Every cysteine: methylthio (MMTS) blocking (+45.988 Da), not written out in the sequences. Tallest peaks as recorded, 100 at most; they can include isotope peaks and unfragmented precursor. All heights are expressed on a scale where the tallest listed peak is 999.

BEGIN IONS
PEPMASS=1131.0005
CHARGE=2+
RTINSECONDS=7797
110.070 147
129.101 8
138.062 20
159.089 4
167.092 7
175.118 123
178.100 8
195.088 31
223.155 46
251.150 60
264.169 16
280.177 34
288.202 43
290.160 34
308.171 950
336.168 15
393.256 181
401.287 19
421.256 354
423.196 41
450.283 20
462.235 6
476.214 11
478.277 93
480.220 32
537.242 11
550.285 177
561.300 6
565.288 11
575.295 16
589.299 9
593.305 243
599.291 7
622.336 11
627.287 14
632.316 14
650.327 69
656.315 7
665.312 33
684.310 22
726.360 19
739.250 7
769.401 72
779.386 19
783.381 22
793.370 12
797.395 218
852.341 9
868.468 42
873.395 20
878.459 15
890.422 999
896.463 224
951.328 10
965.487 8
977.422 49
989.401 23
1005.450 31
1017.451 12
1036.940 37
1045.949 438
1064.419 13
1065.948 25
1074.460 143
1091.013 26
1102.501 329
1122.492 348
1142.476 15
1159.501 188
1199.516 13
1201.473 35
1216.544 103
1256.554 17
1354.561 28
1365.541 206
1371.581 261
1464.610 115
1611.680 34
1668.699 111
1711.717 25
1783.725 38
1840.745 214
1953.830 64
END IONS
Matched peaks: 890.42 [y7] | 308.17 [b3] | 1045.95 [y18^2] | 421.26 [b4] | 1122.49 [p-NH3^2] | 1102.50 [y9] | 1371.58 [b13] | 593.31 [b6] | 896.46 [b9] | 797.40 [b8] | 1840.75 [y16] | 1365.54 [y11] | 1159.50 [b11] | 550.29 [y4] | 110.07 [imm(H)] | 1074.46 [y19^2] | 175.12 [y1] | 1464.61 [y12] | 1668.70 [y14] | 1216.54 [y10] | 478.28 [b5] | 769.40 [a8] | 650.33 [b7] | 1953.83 [y17] | 251.15 [internal-HI] | 977.42 [y17^2] | 223.16 [internal-HI-CO] | 288.20 [y2] | 868.47 [a9] | 423.20 [internal-HIGD] | 1783.73 [y15] | 1036.94 [y18-H2O^2] | 290.16 [b3-H2O] | 280.18 [a3] | 1611.68 [y13] | 665.31 [y5] | 1005.45 [y8] | 195.09 [internal-GH] | 1354.56 [b13-NH3] | 1065.95 [y19-NH3^2] | 1711.72 [b16] | 873.40 [y7-NH3] | 450.28 [a5] | 401.29 [y3] | 779.39 [b8-H2O] | 1256.55 [b12] | 575.30 [b6-H2O] | 1142.48 [b11-NH3] | 878.46 [b9-H2O] | 632.32 [b7-H2O] | 1199.52 [y10-NH3] | 793.37 [y6] | 167.09 [internal-GH-CO]
Ranked matches:
- IGHIGDGFVCNPDPQDCIIR	confident
Modifications: only the fixed ones
Calculated monoisotopic mass: 2259.9897 Da
Matched intensity: 92%
Bond coverage: 19 of 19
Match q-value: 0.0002

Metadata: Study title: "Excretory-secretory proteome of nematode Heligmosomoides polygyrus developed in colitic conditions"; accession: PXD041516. The sample material stems from Heligmosomoides polygyrus bakeri. Experimental condition: material: excretory-secretory products; time: L4 stage (6 days post infection). Proteins were cut into peptides with trypsin. Source instrument: LTQ Orbitrap Elite.